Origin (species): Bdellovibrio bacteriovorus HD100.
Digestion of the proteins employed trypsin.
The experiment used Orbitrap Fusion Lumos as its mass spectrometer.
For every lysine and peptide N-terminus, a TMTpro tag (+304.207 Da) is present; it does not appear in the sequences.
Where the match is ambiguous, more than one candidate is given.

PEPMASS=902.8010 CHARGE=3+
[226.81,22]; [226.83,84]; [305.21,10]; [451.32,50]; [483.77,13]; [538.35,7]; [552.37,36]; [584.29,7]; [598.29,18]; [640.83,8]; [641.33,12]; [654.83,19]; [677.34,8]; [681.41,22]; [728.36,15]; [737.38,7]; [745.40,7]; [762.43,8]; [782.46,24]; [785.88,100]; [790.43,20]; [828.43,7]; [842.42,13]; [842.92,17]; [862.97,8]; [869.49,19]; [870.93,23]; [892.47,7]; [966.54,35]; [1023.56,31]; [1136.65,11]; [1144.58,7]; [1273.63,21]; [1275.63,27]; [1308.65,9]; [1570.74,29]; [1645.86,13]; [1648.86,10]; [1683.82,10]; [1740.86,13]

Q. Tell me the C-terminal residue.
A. Lysine [K].

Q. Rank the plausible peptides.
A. DREMGQSSLFDLGPSTETK
How sure: confident, 99%
Other candidates: none found

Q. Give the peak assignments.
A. intact tag at 305.21, y1 at 451.32, y6^2 at 483.77, y2 at 552.37, b8^2 at 598.29, b9^2 at 654.83, y3 at 681.41, b10^2 at 728.36, y4 at 782.46, b11^2 at 785.88, b12^2 at 842.42, b12^2 isotope at 842.92, y5 at 869.49, b13^2 at 870.93, y6 at 966.54, y7 at 1023.56, y8 at 1136.65, b9 at 1308.65, b11 at 1570.74, b12 at 1683.82, b13 at 1740.86

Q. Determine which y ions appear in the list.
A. y1, y2, y3, y4, y5, y6, y7 and y8.

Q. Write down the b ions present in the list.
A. b8, b9, b10, b11, b12 and b13.